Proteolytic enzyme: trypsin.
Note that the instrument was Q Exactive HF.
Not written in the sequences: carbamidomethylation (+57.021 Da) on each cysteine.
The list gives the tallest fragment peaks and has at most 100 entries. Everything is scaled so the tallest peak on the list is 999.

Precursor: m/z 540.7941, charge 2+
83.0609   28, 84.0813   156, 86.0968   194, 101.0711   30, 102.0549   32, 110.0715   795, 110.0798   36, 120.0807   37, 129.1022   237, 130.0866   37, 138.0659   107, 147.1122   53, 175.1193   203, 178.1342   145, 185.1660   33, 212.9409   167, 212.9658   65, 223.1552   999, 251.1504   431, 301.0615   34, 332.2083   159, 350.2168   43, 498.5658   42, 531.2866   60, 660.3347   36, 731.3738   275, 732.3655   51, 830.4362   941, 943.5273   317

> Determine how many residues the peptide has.
The peptide is 9 residues long.

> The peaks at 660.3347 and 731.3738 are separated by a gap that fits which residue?
The two peaks differ by 71.0391; this matches alanine (A), residue mass 71.0371.

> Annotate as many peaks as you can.
a2: 223.1552
y7: 830.4362
Imm-H: 110.0715
b2: 251.1504
y8: 943.5273
y6: 731.3738
y1: 175.1193
Imm-L/I: 86.0968
b3-H2O: 332.2083
y4: 531.2866
b3: 350.2168
y5: 660.3347
Imm-E: 102.0549
Imm-Q: 101.0711

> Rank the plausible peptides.
1) HIVAEVQER - 99%

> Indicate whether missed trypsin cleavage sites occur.
None present.

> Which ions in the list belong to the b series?
b2 and b3.

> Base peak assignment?
Ion: a2. m/z: 223.1552. Corresponds to the first 2 residues (HI), charge 1+, minus CO.

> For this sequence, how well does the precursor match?
Calculated m/z 540.7935 implies an error of +1.2 ppm.